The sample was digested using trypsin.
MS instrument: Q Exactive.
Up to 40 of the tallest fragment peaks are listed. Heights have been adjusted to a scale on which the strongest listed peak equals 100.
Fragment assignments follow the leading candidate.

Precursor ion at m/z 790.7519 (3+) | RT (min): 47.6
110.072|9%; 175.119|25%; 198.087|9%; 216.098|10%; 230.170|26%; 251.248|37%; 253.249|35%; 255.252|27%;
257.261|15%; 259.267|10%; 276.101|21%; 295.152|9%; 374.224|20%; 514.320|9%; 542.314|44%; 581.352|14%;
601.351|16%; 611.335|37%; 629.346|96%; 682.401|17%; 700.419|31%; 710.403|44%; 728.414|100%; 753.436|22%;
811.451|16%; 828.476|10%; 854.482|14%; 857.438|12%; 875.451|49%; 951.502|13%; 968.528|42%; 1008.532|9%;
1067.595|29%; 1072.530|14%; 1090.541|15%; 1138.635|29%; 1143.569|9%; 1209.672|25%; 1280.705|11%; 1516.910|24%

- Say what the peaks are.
  175.119 -> y(1), 581.352 -> y(5), 682.401 -> y(6), 753.436 -> y(7), 854.482 -> y(8), 968.528 -> y(9), 1067.595 -> y(10), 1138.635 -> y(11), 1209.672 -> y(12), 1280.705 -> y(13), 374.224 -> b(2), 542.314 -> b(4), 629.346 -> b(5), 728.414 -> b(6), 875.451 -> b(7), 1090.541 -> b(9), 295.152 -> y(2)-NH3, 951.502 -> y(9)-NH3, 611.335 -> b(5)-H2O, 710.403 -> b(6)-H2O, 811.451 -> b(7)-CH4SO, 857.438 -> b(7)-H2O, 1072.530 -> b(9)-H2O, 1143.569 -> b(10)-H2O, 514.320 -> a(4), 601.351 -> a(5), 700.419 -> a(6), 198.087 -> int QS-H2O, 216.098 -> int QS, 276.101 -> int M[+15.9949]Q, 110.072 -> immonium H, 230.170 -> tag ion

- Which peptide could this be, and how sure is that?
    [+229.1629]-GSPASVM[+15.9949]QSAAAVNTATGLVHR [confident]

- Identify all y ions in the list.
  y1, y5, y6, y7, y8, y9, y10, y11, y12 and y13.

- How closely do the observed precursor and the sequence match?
  The expected m/z is 790.7514, making the error +0.6 ppm.

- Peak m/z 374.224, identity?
  The ion b(2) accounts for m/z 374.224: the first 2 residues (GS), charge 1+.

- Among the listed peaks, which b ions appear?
  b2, b4, b5, b6, b7 and b9.